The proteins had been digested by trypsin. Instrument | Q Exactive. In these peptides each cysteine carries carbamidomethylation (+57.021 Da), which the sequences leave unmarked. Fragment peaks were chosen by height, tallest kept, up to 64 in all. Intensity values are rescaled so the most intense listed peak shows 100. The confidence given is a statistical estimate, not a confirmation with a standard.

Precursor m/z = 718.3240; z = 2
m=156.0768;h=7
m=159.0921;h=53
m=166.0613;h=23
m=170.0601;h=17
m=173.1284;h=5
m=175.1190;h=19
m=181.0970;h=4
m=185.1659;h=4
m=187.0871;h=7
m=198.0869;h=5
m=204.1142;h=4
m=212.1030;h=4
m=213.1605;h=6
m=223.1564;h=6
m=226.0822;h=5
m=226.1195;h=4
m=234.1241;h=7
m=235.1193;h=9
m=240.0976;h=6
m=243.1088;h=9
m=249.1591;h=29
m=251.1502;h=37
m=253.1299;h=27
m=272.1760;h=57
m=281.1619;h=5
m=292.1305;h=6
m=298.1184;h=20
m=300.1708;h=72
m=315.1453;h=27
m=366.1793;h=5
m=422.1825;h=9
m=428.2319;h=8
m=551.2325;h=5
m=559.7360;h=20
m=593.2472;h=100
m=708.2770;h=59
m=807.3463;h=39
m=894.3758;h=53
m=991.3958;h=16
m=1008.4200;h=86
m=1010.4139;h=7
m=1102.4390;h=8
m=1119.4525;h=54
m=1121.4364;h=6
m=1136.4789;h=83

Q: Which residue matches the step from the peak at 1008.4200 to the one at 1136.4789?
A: Subtraction gives 128.0589, which matches the residue mass of glutamine (Q) (128.0586).

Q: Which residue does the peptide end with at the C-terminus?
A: The residue is arginine (R).

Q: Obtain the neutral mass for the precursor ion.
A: Result 1434.633 Da; calc: (m/z − 1.00728) × 2.

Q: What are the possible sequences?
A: (ac)-RTQNSVM(ox)ECPR, 99%

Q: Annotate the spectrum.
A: y8 at 1008.4200, y9 at 1136.4789, b2 at 300.1708, y5 at 708.2770, y2 at 272.1760, y9-NH3 at 1119.4525, y7 at 894.3758, y6 at 807.3463, y9-H2O++ at 559.7360, y1 at 175.1190, y8-NH3 at 991.3958, int. QN at 243.1088, b3 at 428.2319

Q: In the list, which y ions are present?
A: y1, y2, y5, y6, y7, y8 and y9.

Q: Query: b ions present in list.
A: b2 and b3.